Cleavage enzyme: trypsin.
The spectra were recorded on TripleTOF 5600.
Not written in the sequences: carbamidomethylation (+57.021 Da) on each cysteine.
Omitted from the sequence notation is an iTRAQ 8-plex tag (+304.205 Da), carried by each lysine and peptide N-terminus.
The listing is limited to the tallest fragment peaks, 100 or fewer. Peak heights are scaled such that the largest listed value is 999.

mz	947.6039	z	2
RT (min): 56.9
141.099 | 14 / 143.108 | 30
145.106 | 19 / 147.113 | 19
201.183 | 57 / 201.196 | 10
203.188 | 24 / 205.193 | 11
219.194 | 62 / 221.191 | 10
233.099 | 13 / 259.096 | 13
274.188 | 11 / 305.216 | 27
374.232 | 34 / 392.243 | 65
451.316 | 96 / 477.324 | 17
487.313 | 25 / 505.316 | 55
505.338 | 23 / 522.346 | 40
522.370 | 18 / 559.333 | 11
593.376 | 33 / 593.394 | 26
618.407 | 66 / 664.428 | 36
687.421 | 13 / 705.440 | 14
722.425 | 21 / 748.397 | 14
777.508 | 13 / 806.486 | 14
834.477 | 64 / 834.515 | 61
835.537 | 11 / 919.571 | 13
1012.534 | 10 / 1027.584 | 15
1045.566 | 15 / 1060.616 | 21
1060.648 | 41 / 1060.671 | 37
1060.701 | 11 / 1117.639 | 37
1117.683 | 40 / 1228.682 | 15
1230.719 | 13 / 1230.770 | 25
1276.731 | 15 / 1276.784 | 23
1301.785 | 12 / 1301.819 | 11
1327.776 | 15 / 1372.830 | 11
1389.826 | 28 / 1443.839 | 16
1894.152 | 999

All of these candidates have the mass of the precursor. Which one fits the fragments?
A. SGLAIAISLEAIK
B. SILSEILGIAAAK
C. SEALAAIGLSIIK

SILSEILGIAAAK, candidate B.

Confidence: almost certain, 99%
Peak assignments: 451.316: y1 +K, 522.346: y2 +A, 593.394: y3 +A, 664.428: y4 +A, 777.508: y5 +I, 1060.701: y8 +ILG, 1276.784: y10 +SE, 392.243: b1 +S, 505.338: b2 +I, 618.407: b3 +L, 705.440: b4 +S, 834.477: b5 +E, 1060.648: b7 +IL, 1117.683: b8 +G, 1230.770: b9 +I, 1301.785: b10 +A, 1372.830: b11 +A, 487.313: b2-H2O, 687.421: b4-H2O, 806.486: a5